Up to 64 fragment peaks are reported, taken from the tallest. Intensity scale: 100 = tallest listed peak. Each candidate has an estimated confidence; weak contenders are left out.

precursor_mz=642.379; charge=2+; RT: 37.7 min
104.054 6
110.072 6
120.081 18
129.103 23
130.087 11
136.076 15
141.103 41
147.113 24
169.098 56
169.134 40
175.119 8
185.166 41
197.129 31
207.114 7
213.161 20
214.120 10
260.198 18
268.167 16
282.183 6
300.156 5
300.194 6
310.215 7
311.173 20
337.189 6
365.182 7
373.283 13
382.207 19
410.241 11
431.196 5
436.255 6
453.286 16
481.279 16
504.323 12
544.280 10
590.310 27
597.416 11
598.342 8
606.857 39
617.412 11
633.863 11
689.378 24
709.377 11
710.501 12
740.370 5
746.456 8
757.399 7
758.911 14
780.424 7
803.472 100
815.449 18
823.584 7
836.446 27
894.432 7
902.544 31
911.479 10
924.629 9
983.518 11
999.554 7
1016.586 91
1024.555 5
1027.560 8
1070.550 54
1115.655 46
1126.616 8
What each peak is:
y1 +K	147.113
y2 +L	260.198
y3 +L	373.283
y4 +M	504.323
y5 +L	617.412
y6 +E	746.456
y7 +G	803.472
y8 +V	902.544
y9 +N	1016.586
y10 +V	1115.655
y11^2 +P	606.857
b2 +AP	169.098
b3 +V	268.167
b4 +N	382.207
b5 +V	481.279
b8 +GEL	780.424
b10 +ML	1024.555
y1-H2O	129.103
y1-NH3	130.087
y9-NH3	999.554
y11-NH3^2	598.342
b4-NH3	365.182
a2	141.103
a5	453.286
prec-NH3^2	633.863
internal-PV-CO	169.134
internal-PV	197.129
internal-VN	214.120
internal-GEL	300.156
internal-PVN	311.173
internal-PVNV	410.241
internal-GELM	431.196
imm(M)	104.054
Proposed sequence: APVNVGELMLLK [99%]
Elemental formula: C58H102N14O16S
Theoretical neutral mass: 1282.7319 Da
Bonds covered: 11 of 11
Source protein: Thioesterase family protein (DVU_0159, Q72FQ4)
Residues: 65-76
Species: Nitratidesulfovibrio vulgaris
Precursor neutral mass: 1282.743 Da
Stretches of unproven order: none
Probably mixed in: LVSFFVGQVMR, 2+, precursor 641.86. Ions: y1 175.119, b2 213.161, b3 300.194, y5 590.310, y6 689.378, y7 836.446, y8 983.518, y9 1070.550

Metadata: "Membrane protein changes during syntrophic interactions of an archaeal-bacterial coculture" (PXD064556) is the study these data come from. Species in the dataset: Nitratidesulfovibrio vulgaris str. Hildenborough and Methanococcus maripaludis S2. Peptides were generated by digestion with trypsin. For these measurements the instrument was Orbitrap Exploris 480 and fragmentation was done by HCD.